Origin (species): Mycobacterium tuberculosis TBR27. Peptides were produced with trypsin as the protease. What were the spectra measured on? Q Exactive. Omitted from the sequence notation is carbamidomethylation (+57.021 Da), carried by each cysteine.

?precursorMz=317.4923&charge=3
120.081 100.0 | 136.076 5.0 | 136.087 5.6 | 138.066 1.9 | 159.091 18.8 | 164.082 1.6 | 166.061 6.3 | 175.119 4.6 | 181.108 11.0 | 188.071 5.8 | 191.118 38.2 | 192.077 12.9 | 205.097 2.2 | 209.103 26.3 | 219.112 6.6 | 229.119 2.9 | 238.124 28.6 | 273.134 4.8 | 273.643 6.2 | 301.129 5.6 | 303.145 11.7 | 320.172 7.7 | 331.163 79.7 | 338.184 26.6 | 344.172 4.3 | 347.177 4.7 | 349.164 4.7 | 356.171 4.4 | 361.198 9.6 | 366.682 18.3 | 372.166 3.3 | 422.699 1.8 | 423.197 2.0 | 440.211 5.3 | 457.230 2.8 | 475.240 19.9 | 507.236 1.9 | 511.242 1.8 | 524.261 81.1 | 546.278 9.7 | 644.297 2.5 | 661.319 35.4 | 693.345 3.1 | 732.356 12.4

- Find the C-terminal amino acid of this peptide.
  Residue: tryptophan (W).

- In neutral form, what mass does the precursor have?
  Neutral mass = 3 × (m/z − 1.00728) = 949.455 Da.

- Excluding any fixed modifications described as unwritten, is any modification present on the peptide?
  No modifications to list.

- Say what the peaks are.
  y1 205.097
y2 361.198
y3 524.261
y4 661.319
y4 2+ 331.163
y5 732.356
y5 2+ 366.682
b2 219.112
y2-NH3 344.172
y3-NH3 507.236
y4-NH3 644.297
a2 191.118
int AH-CO 181.108
int AH 209.103
int HY-CO 273.134
int HY 301.129
int YR 320.172
int FAH 356.171
int AHY 372.166
int HYR 457.230
immonium F 120.081
immonium Y 136.076
immonium W 159.091

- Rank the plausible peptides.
  AFAHYRW (confident)